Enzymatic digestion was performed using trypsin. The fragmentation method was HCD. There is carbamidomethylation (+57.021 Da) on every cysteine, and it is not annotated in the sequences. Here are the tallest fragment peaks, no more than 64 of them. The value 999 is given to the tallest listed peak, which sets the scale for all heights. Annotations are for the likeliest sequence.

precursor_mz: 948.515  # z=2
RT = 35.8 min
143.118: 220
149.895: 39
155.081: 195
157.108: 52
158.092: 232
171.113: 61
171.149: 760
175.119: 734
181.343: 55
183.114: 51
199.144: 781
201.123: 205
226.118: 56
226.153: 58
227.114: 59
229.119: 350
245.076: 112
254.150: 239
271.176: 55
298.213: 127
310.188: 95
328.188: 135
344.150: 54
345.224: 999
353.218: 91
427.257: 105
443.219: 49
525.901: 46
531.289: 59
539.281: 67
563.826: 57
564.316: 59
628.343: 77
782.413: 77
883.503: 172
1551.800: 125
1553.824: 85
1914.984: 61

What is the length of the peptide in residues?
Its length is 18 residues.

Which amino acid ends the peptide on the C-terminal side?
Arginine, R.

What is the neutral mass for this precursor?
Subtract 1.00728 from the m/z and multiply the result by 2: 1895.015 Da.

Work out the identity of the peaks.
143.118 is int. VA-CO, 155.081 is int. PG, 157.108 is y1-H2O, 158.092 is y1-NH3, 171.113 is int. VA, 171.149 is a2, 175.119 is y1, 199.144 is b2, 201.123 is int. VE-CO, 229.119 is int. VE, 245.076 is int. DE, 254.150 is int. PGV, 271.176 is y2-NH3, 298.213 is b3, 328.188 is int. VVE, 345.224 is y3, 353.218 is int. PGVV, 427.257 is b4, 531.289 is y5, 539.281 is int. PGVVAD, 563.826 is y11++, 628.343 is y12++, 883.503 is y9, 1551.800 is b15

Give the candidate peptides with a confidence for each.
VVVEVDESRPGVVADGLR
Estimated probability: 99%
Other candidates: none in contention

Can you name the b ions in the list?
b2, b3, b4 and b15.

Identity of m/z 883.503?
The m/z 883.503 peak is y9, meaning the last 9 residues (PGVVADGLR), charge 1+.